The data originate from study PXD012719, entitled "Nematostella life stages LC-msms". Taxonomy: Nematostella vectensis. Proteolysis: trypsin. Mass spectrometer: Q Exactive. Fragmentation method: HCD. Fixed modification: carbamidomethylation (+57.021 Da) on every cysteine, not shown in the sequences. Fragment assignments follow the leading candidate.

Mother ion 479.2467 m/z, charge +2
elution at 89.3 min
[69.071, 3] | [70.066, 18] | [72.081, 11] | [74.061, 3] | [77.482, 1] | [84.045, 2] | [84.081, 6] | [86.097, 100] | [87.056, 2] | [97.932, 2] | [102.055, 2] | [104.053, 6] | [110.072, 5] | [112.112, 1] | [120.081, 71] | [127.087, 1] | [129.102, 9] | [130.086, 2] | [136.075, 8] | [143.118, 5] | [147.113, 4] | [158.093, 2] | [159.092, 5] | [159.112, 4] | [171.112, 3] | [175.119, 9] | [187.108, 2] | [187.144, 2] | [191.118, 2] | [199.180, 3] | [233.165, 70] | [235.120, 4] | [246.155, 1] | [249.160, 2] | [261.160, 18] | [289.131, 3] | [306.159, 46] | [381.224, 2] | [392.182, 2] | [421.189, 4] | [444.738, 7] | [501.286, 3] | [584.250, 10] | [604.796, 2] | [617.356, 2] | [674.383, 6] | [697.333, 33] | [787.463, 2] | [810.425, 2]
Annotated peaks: y1 +R = 175.12; y2 +M = 306.16; y3 +D = 421.19; y4 +Y = 584.25; y5 +L = 697.33; y6 +I = 810.43; b2 +FI = 261.16; y1-NH3 = 158.09; y2-NH3 = 289.13; a2 = 233.17; internal LYD = 392.18; Imm-L/I = 86.10; Imm-M = 104.05; Imm-F = 120.08; Imm-Y = 136.08
Match: FILYDMR (prob. 99%)
Modified residues: none | Calculated mass: 956.4790 Da | Mass error: -0.1 ppm | Explained intensity: 75% | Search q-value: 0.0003 | Species: Nematostella vectensis | Residues the ladder does not order: none